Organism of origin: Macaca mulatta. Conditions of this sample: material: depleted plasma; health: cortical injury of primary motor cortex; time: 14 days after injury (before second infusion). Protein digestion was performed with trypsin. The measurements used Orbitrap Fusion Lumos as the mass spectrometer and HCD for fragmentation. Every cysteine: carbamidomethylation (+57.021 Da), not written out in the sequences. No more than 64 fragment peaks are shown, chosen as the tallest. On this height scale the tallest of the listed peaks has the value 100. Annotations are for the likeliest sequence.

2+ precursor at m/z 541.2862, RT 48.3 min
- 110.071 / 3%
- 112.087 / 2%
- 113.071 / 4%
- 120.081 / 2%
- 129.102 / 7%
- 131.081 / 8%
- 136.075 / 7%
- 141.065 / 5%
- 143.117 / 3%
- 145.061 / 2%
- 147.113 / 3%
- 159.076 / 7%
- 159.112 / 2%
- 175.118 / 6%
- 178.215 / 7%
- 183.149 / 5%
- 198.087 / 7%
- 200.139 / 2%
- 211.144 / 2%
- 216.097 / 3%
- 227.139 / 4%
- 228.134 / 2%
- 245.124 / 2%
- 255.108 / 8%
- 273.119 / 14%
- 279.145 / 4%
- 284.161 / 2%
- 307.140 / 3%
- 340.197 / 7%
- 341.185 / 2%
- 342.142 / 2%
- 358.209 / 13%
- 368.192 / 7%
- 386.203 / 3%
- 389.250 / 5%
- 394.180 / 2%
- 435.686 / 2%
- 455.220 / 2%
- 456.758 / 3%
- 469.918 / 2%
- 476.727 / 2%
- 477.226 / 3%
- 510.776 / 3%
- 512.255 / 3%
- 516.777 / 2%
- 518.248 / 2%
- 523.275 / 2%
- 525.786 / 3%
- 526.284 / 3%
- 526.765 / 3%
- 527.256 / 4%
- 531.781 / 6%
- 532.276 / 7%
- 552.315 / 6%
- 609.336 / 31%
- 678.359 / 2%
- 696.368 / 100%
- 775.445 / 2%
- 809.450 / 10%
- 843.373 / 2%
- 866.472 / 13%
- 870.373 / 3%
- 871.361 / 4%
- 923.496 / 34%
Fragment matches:
175.12 → y1 +R
389.25 → y3 +TL
552.32 → y4 +Y
609.34 → y5 +G
696.37 → y6 +S
809.45 → y7 +I
866.47 → y8 +G
923.50 → y9 +G
159.08 → b2 +GT
216.10 → b3 +G
273.12 → b4 +G
386.20 → b5 +I
678.36 → y6-H2O
141.07 → b2-H2O
198.09 → b3-H2O
255.11 → b4-H2O
368.19 → b5-H2O
455.22 → b6-H2O
131.08 → a2
245.12 → a4
358.21 → a5
532.28 → prec-H2O++
145.06 → SG internal
228.13 → GGI internal
112.09 → imm(R-NH3)
136.08 → imm(Y)
Rank 1: GTGGISGYTLR - 0.99
Modified residues: none
Precursor mass error: +1.4 ppm
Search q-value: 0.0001